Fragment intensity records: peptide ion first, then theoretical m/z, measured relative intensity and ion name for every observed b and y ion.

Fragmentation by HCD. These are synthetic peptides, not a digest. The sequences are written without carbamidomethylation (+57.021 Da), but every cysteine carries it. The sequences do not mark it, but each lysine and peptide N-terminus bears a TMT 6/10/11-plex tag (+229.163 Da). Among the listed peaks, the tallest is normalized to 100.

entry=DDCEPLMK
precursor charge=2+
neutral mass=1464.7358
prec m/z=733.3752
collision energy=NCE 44
ProductMz;Abundance;annotation
345.197;42;b1
376.276;54;y1
460.224;100;b2
507.316;39;y2
620.255;34;b3
620.400;8;y3
717.453;51;y4
749.297;44;b4
846.350;22;b5
959.434;14;b6
1006.526;6;y6
1090.475;3;b7
1121.553;4;y7

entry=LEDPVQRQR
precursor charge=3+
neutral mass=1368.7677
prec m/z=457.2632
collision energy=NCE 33
ProductMz;Abundance;annotation
175.119;11;y1
343.254;3;b1
472.297;8;b2
587.324;100;b3
598.335;3;b8++
684.377;3;b4

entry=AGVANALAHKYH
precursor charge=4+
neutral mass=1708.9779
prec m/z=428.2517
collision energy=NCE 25
ProductMz;Abundance;annotation
156.077;23;y1
271.824;2;y4+++
295.503;1;y5+++
301.207;3;b1
319.140;10;y2
333.198;2;y6+++
338.703;3;y3++
356.877;4;y7+++
358.229;48;b2
394.891;2;y8+++
407.232;31;y4++
418.570;4;y9+++
442.751;75;y5++
457.297;100;b3
499.293;43;y6++
518.977;8;b11+++
528.334;34;b4
534.811;45;y7++
591.833;46;y8++
627.351;12;y9++
642.377;24;b5
676.398;6;y3
713.414;9;b6
813.457;3;y4
884.494;3;y5

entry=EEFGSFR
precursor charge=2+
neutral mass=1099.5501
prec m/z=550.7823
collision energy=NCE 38
ProductMz;Abundance;annotation
175.119;100;y1
322.187;9;y2
359.213;31;b1
409.219;4;y3
466.241;10;y4
488.255;49;b2
613.309;35;y5
635.324;20;b3
692.345;41;b4
742.352;23;y6
779.377;50;b5
926.446;15;b6

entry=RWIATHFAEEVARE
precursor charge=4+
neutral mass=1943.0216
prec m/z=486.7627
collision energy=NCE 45
ProductMz;Abundance;annotation
148.060;6;y1
193.639;10;b1++
286.679;12;b2++
304.162;13;y2
332.198;6;b6+++
343.221;13;b3++
375.199;44;y3
378.740;36;b4++
386.271;28;b1
429.263;90;b5++
474.267;82;y4
497.793;100;b6++
571.327;8;b7++
572.351;8;b2
603.310;70;y5
606.846;4;b8++
671.367;3;b9++
685.435;10;b3
732.352;46;y6
756.472;20;b4
803.389;47;y7
857.519;35;b5
950.458;4;y8
994.578;2;b6

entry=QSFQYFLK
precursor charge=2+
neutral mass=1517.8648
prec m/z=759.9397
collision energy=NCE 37
ProductMz;Abundance;annotation
358.229;89;b1
376.276;100;y1
445.261;57;b2
489.360;59;y2
592.329;43;b3
636.428;65;y3
720.388;94;b4
799.492;56;y4
883.451;72;b5
927.550;28;y5
1030.520;59;b6
1074.619;22;y6
1143.604;31;b7
1161.651;54;y7

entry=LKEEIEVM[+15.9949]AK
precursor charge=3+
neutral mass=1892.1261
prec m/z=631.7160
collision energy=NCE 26
ProductMz;Abundance;annotation
297.678;9;y3++
347.212;9;y4++
376.276;17;y1
415.281;22;b3++
447.313;30;y2
479.802;48;b4++
536.344;48;b5++
594.348;35;y3
600.866;100;b6++
650.400;74;b7++
693.417;26;y4
723.918;30;b8++
759.436;13;b9++
775.947;9;y9++
822.459;17;y5
935.543;13;y6
958.597;4;b4
1064.586;4;y7
1071.681;4;b5
1200.724;9;b6

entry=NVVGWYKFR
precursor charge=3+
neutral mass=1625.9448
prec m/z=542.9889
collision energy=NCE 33
ProductMz;Abundance;annotation
175.119;59;y1
322.187;8;y2
340.226;6;y3++
344.213;32;b1
421.758;9;y4++
443.282;65;b2
514.798;8;y5++
592.843;28;y7++
599.371;68;b4
642.377;41;y8++
653.390;100;b7++
679.445;6;y3
726.924;64;b8++
785.451;23;b5
842.509;7;y4
1028.588;4;y5
1085.609;12;y6
1184.678;7;y7

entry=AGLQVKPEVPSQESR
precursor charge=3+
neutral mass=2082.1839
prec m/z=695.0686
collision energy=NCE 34
ProductMz;Abundance;annotation
175.119;20;y1
262.151;67;y2
301.207;16;b1
352.172;1;y6++
358.229;9;b2
391.194;2;y3
471.313;13;b3
514.754;1;y9++
519.252;2;y4
528.352;100;b6++
576.879;2;b7++
599.371;19;b4
606.284;2;y5
641.400;51;b8++
690.934;38;b9++
693.383;12;y10++
698.440;10;b5
703.337;24;y6
739.461;1;b10++
742.917;5;y11++
782.977;3;b11++
802.405;10;y7
806.946;4;y12++
847.006;3;b12++
863.488;1;y13++
891.999;6;y14++
911.527;12;b13++
931.448;1;y8
955.043;7;b14++
1028.501;27;y9
1055.698;2;b6

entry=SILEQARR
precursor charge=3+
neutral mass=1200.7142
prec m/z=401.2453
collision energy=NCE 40
ProductMz;Abundance;annotation
175.119;77;y1
201.632;3;y3++
265.662;14;y4++
317.202;86;b1
330.183;2;y5++
331.220;1;y2
386.725;8;y6++
430.286;100;b2
443.267;8;y7++
530.316;5;y4
543.370;32;b3
659.358;5;y5
672.413;13;b4
772.442;6;y6
800.472;3;b5

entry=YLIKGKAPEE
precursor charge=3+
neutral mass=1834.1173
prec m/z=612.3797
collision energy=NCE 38
ProductMz;Abundance;annotation
374.156;74;y3
393.234;100;b1
445.193;25;y4
488.833;39;b4++
506.318;97;b2
517.344;16;b5++
608.869;54;y7++
619.402;75;b3
665.411;66;y8++
695.973;25;b6++
721.953;97;y9++
731.492;28;b7++
859.472;67;y6

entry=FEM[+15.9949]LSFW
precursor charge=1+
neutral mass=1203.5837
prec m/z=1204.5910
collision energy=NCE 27
ProductMz;Abundance;annotation
352.166;6;y2
377.239;39;b1
506.281;82;b2
653.317;49;b3
766.401;77;b4
853.433;88;b5
1000.501;100;b6